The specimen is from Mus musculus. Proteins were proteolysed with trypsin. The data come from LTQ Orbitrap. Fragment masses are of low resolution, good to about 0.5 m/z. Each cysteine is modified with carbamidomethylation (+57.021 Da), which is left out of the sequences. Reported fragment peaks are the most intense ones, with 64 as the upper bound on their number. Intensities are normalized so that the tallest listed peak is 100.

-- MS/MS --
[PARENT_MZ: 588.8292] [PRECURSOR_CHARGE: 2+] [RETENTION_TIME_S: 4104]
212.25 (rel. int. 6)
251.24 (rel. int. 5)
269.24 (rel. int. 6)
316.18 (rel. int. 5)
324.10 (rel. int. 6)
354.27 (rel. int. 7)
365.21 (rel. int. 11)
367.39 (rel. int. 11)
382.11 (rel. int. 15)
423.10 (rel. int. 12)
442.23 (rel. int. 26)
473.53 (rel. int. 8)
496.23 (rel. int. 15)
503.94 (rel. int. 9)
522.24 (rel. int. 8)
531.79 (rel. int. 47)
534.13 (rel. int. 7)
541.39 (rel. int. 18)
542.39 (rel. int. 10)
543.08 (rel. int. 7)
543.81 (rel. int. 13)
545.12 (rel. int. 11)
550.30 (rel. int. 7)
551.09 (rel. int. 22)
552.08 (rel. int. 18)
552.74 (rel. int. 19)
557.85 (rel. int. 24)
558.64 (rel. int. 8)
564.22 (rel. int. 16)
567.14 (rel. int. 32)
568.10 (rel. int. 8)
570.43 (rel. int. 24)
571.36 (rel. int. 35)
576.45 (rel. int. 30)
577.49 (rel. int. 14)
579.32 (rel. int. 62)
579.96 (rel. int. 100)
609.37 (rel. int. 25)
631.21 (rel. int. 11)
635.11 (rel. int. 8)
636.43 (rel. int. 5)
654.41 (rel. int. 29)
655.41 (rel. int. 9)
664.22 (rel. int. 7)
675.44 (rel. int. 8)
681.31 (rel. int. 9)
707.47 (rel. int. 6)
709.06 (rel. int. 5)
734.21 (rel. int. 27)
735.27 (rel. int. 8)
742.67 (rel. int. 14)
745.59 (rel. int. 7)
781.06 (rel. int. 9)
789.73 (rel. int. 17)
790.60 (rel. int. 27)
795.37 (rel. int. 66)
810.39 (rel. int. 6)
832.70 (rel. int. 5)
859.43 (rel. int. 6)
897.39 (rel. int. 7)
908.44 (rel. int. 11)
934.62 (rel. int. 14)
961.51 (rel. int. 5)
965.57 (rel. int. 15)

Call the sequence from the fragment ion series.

With a charge of 2+, the precursor at m/z 588.8292 amounts to 1175.644 Da as a neutral molecule.

y ions read from the C-terminal end; the starting point is water plus a proton (19.018):
y 496.23: +477.21 = unidentified residues
y 609.37: +113.14 = L/I
y 795.37: +186.00 = W
y 908.44: +113.07 = L/I
y 965.57: +57.13 = G
The gap from the last y ion to the whole peptide (MH+) is 211.08, which corresponds to a gap, perhaps N + P

We read the b series from the N-terminus, starting from a proton (1.007):
b 382.11: +381.10 = unidentified residues
b 681.31: +299.20 = a gap, perhaps L/I + W
b 810.39: +129.08 = E
b 897.39: +87.00 = S
Interval from the last b ion to the full peptide (MH+ less H2O): 261.25 = a gap, perhaps C(+57.02) + T, or F + N, or M(+15.99) + N

What the steps support is <211.08>GLWLES<261.25>; they leave the rest open. L stands for leucine or isoleucine, which have the same mass.

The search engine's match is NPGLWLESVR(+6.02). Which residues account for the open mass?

The gap of 211.08 is NP, calculated 211.096.
The gap of 261.25 is VR(+6.02), calculated 261.190.
Calculated mass 1175.639 Da; observed 1175.644 Da.

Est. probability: 99%
Peak labels: y4 = 496.23, y5 = 609.37, y6 = 795.37, y7 = 908.44, y8 = 965.57, y9^2+ = 531.79, b4 = 382.11, b6 = 681.31, b7 = 810.39, b8 = 897.39, b4-NH3 = 365.21, b5-H2O = 550.30, b6-NH3 = 664.22, a4 = 354.27, parent-H2O^2+ = 579.96